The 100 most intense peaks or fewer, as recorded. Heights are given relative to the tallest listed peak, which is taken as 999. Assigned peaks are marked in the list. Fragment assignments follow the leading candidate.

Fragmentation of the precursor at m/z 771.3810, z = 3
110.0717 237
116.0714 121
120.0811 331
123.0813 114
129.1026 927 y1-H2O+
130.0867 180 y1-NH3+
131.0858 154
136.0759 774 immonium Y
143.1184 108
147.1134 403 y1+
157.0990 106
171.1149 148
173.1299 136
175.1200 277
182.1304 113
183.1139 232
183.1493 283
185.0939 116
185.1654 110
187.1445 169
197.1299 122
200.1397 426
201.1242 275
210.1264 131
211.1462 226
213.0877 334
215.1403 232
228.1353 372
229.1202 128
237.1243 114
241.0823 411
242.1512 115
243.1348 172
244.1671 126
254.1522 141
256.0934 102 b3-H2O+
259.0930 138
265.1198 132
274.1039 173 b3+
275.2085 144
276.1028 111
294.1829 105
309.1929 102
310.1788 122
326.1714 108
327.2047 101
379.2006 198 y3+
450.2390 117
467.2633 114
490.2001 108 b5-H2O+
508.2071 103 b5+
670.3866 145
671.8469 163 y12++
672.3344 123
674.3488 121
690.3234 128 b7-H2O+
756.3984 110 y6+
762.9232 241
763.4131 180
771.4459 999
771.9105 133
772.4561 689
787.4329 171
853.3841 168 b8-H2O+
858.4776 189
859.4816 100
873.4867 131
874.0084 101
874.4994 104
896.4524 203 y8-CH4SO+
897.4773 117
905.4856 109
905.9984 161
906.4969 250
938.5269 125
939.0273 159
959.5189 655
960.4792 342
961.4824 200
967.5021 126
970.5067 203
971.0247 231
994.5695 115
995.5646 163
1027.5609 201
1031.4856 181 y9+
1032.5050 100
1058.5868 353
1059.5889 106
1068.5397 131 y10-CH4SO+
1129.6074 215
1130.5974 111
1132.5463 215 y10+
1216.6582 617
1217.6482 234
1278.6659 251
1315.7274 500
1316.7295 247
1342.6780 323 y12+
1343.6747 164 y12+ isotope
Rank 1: DGTYAVTYVPLTAGM[+15.9949]YTLTMK
Match confidence: 0.99
Also possible: nothing close
Elemental formula: C104H162N22O33S2
Explained intensity: 22%
Bond coverage: 8 of 20
Protein match: Filamin-B (FLNB, O75369)
Position in protein: 1187-1207
Neutral mass: 2311.121 Da
Residues the ladder does not order: D1-T3, Y4-A5, V6-V9, P10-L11, A13-M15, Y16-L18, T19-M20

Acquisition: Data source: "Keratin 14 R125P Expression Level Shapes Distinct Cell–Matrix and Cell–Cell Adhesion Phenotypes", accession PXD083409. The sample material stems from Homo sapiens. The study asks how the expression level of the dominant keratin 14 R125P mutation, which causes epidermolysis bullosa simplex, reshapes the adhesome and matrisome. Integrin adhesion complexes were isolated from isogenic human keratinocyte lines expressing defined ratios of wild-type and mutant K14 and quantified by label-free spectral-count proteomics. Conditions of this sample: material: integrin adhesion complexes from keratinocytes; time: 72 h culture; extract: DTBP-crosslinked integrin adhesion complex isolation, in-gel trypsin digestion. Protease: trypsin. Instrument | Q Exactive HF.